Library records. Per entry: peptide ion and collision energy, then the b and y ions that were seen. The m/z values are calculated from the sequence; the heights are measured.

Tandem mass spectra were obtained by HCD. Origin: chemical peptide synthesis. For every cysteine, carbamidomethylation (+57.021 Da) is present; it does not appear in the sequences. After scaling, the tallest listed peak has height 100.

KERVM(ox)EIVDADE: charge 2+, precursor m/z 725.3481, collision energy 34
148.060	62	y1
258.145	3	b2
263.087	100	y2
334.124	10	y3
395.200	41	b6++
414.246	10	b3
449.151	8	y4
451.742	75	b7++
501.276	27	b8++
513.314	6	b4
548.220	5	y5
558.790	82	b9++
594.308	13	b10++
651.822	29	b11++
660.350	9	b5
789.392	37	b6
902.476	39	b7
1001.545	26	b8
1116.572	22	b9
1187.609	8	b10
1192.551	2	y10
1302.636	4	b11

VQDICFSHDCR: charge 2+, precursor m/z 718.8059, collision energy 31
175.119	20	y1
228.134	34	b2
335.150	96	y2
343.161	78	b3
450.177	15	y3
491.187	18	y7++
547.729	14	y8++
587.235	27	y4
605.242	18	y9++
669.272	7	y10++
674.267	48	y5
821.336	54	y6
981.367	100	y7
1094.451	40	y8
1102.462	8	b9
1209.478	91	y9

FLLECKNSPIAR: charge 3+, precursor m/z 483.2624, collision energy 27
175.119	3	y1
228.650	6	y4++
246.156	3	y2
261.160	20	b2
359.240	3	y3
374.244	2	b3
393.235	2	y7++
456.293	18	y4
473.250	25	y8++
537.772	14	y9++
543.325	8	y5
594.314	100	y10++
650.856	21	y11++
657.368	13	y6
785.463	5	y7
945.493	4	y8

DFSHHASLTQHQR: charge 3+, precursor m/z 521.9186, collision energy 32
175.119	24	y1
220.622	26	y3++
263.103	24	b2
284.651	5	y4++
303.178	41	y2
312.630	3	b5++
335.175	27	y5++
348.148	14	b6++
350.135	2	b3
391.664	47	b7++
391.717	9	y6++
435.233	15	y7++
440.236	100	y3
448.206	11	b8++
470.752	27	y8++
487.194	14	b4
498.730	8	b9++
539.281	100	y9++
562.760	5	b10++
568.295	80	y4
607.810	30	y10++
624.253	23	b5
631.289	5	b11++
651.327	71	y11++
669.343	88	y5
695.290	21	b6
724.861	5	y12++
782.427	12	y6
869.459	38	y7
895.406	11	b8
940.496	33	y8
996.453	3	b9
1077.555	14	y9
1124.512	6	b10

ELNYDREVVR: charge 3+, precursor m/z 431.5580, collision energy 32
175.119	24	y1
243.134	2	b2
274.187	12	y2
329.703	34	y5++
373.256	9	y3
387.217	35	y6++
468.749	53	y7++
502.298	8	y4
525.770	100	y8++
582.312	11	y9++

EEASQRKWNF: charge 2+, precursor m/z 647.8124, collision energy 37
166.086	25	y1
259.092	81	b2
280.129	25	y2
330.130	11	b3
439.735	2	y6++
466.208	3	y3
483.251	14	y7++
508.251	16	b8++
518.770	19	y8++
565.273	32	b9++
583.291	8	y9++
594.303	11	y4
701.321	18	b6
750.405	26	y5
829.416	57	b7
878.463	27	y6
965.495	80	y7
1015.496	12	b8
1036.532	100	y8
1129.538	5	b9
1165.575	13	y9

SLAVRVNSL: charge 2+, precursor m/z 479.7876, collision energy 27
132.102	7	y1
201.123	30	b2
219.134	9	y2
272.160	8	b3
527.330	3	b5
588.346	9	y5
626.398	2	b6
687.415	19	y6
740.441	12	b7
758.452	100	y7
827.473	6	b8
871.536	1	y8

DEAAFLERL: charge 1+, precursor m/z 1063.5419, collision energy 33
245.077	16	b2
288.203	32	y2
316.114	53	b3
387.151	69	b4
417.246	8	y3
530.330	8	y4
534.219	30	b5
647.304	9	b6
677.398	7	y5
748.435	5	y6
776.346	3	b7
819.472	50	y7
932.447	19	b8
948.515	100	y8

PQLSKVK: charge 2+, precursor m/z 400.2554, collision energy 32
147.113	44	y1
226.119	100	b2
246.181	26	y2
327.203	6	b6++
339.203	25	b3
374.276	13	y3
426.235	14	b4
461.308	35	y4
554.330	10	b5
574.392	81	y5
653.398	7	b6
702.451	52	y6

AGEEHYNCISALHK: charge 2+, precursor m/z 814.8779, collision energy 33
129.066	7	b2
147.113	14	y1
258.108	14	b3
284.172	100	y2
387.151	6	b4
397.256	22	y3
468.293	13	y4
481.177	6	b8++
524.210	55	b5
537.719	1	b9++
555.325	28	y5
581.235	7	b10++
616.754	4	b11++
621.806	43	y10++
668.409	7	y6
686.327	14	y11++
687.273	41	b6
741.825	20	b13++
779.359	10	y13++
801.316	19	b7
828.440	13	y7
942.483	38	y8
961.347	17	b8
1074.431	19	b9
1105.546	43	y9
1161.463	9	b10
1232.500	29	b11
1242.605	13	y10
1345.584	46	b12
1371.647	1	y11
1482.643	3	b13
1500.690	1	y12

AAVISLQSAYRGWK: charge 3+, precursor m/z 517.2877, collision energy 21
143.081	14	b2
242.150	21	b3
355.234	4	b4
434.227	1	y7++
498.257	4	y8++
554.799	8	y9++
598.315	85	y10++
654.857	100	y11++
704.391	75	y12++
739.909	10	y13++
867.447	1	y7

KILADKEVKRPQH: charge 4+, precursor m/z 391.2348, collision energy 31
156.077	100	y1
242.186	2	b2
255.489	1	y6+++
269.148	1	y4++
284.135	1	y2
333.196	9	y5++
341.202	14	y8+++
355.270	3	b3
379.544	6	y9+++
381.188	10	y3
382.730	41	y6++
403.223	12	y10+++
426.307	1	b4
426.935	1	b11+++
440.918	36	y11+++
478.612	18	y12+++
511.299	27	y8++
537.289	16	y4
541.334	6	b5
568.812	24	y9++
604.331	66	y10++
660.873	30	y11++
665.384	15	y5
764.453	8	y6
893.495	9	y7